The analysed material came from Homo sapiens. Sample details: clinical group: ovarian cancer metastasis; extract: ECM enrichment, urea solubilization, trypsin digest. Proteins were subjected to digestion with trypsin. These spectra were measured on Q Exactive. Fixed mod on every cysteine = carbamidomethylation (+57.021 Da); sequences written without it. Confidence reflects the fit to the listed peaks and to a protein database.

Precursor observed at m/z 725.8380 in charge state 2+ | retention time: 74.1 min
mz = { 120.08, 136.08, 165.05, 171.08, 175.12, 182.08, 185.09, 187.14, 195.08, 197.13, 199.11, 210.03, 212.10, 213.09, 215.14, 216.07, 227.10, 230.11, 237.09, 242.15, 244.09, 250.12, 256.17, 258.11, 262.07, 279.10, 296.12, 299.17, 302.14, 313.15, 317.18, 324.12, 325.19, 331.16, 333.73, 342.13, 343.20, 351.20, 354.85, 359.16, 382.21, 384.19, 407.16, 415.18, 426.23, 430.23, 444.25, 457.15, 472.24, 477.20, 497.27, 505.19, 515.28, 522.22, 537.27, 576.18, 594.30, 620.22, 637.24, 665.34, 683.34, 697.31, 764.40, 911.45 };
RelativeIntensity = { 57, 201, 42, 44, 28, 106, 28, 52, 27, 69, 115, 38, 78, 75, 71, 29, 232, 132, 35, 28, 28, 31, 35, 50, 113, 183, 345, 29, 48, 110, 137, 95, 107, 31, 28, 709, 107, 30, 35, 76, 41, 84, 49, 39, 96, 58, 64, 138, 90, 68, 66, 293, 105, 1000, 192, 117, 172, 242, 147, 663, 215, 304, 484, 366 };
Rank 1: ITQTAEGLDPENY
Assignment confidence: 99%
Other contenders: none
Calculated mass: 1449.6624 Da
Mass error: -0.6 ppm
Share of listed intensity explained: 61%
Cleavages seen: 7 of 12
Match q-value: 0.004
Organism: Homo sapiens
Precursor neutral mass: 1449.661 Da
Annotated peaks: 522.22 is y4, 342.13 is internal DPE, 911.45 is b9-H2O, 296.12 is y2, 505.19 is y4-NH3, 620.22 is y5-NH3, 227.10 is internal PE, 683.34 is b7-H2O, 136.08 is immonium Y, 279.10 is y2-NH3, 230.11 is internal TQ, 199.11 is internal PE-CO, 325.19 is b3-H2O, 343.20 is b3, 182.08 is y1, 515.28 is b5, 426.23 is b4-H2O, 324.12 is internal DPE-H2O, 212.10 is internal TQ-H2O, 359.16 is internal TAEG, 213.09 is internal DP, 215.14 is b2, 197.13 is b2-H2O, 497.27 is b5-H2O, 444.25 is b4, 187.14 is a2, 258.11 is internal AEG, 407.16 is y3-H2O, 302.14 is internal TAE, 415.18 is internal EGLD, 244.09 is internal EN, 185.09 is internal DP-CO